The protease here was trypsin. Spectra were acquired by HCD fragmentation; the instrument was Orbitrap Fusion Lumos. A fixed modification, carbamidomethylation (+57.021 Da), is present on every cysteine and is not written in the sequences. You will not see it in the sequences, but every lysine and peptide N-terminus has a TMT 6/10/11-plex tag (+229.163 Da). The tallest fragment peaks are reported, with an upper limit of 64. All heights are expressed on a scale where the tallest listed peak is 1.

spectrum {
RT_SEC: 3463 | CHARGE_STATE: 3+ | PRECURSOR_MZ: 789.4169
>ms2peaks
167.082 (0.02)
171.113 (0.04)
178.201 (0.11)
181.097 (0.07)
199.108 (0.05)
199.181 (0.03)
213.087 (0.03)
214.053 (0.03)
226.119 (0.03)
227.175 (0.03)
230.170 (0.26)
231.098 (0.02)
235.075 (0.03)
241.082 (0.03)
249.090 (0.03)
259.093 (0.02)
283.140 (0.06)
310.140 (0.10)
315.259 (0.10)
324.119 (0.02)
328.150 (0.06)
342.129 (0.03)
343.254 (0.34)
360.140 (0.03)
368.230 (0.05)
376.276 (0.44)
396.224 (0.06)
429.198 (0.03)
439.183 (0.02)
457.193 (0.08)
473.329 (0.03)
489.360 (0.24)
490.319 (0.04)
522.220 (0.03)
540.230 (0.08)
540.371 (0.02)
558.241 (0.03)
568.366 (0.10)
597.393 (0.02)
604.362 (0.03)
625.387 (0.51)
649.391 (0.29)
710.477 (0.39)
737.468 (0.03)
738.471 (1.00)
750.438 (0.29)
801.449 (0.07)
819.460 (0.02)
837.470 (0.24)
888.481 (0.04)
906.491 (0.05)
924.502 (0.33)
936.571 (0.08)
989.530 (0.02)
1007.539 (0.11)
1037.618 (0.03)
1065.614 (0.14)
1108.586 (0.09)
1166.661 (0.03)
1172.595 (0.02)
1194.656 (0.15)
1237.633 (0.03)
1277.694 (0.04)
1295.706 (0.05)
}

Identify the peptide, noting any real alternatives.
1. LPQGLPTEETM[+15.9949]SSTCLK (firm)

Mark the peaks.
[(171.113, "int GL"), (181.097, "int PT-H2O"), (199.108, "int PT"), (213.087, "int TE-H2O"), (226.119, "int PQ"), (230.170, "tag ion"), (231.098, "int TE"), (235.075, "int M[+15.9949]S"), (241.082, "int EE-H2O"), (249.090, "int TM[+15.9949]"), (259.093, "int EE"), (283.140, "int PQG"), (310.140, "int PTE-H2O"), (315.259, "a1"), (328.150, "int PTE"), (342.129, "int TEE-H2O"), (343.254, "b1"), (360.140, "int TEE"), (376.276, "y1"), (396.224, "int PQGL"), (457.193, "int PTEE"), (489.360, "y2"), (540.371, "a3"), (558.241, "int PTEET"), (568.366, "b3"), (597.393, "a4"), (625.387, "b4"), (649.391, "y3"), (710.477, "a5"), (738.471, "b5"), (750.438, "y4"), (819.460, "y5-H2O"), (837.470, "y5"), (906.491, "y6-H2O"), (924.502, "y6"), (936.571, "b7"), (1007.539, "y7-CH4SO"), (1037.618, "a8"), (1065.614, "b8"), (1108.586, "y8-CH4SO"), (1166.661, "a9"), (1172.595, "y8"), (1194.656, "b9"), (1237.633, "y9-CH4SO"), (1277.694, "b10-H2O"), (1295.706, "b10")]

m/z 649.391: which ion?
m/z 649.391 corresponds to y3, i.e. the last 3 residues (CLK), charge 1+.

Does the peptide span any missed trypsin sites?
None were missed.

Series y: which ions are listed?
y1, y2, y3, y4, y5, y6 and y8.

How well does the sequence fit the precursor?
Theoretical m/z = 789.4164, thus error = +0.6 ppm.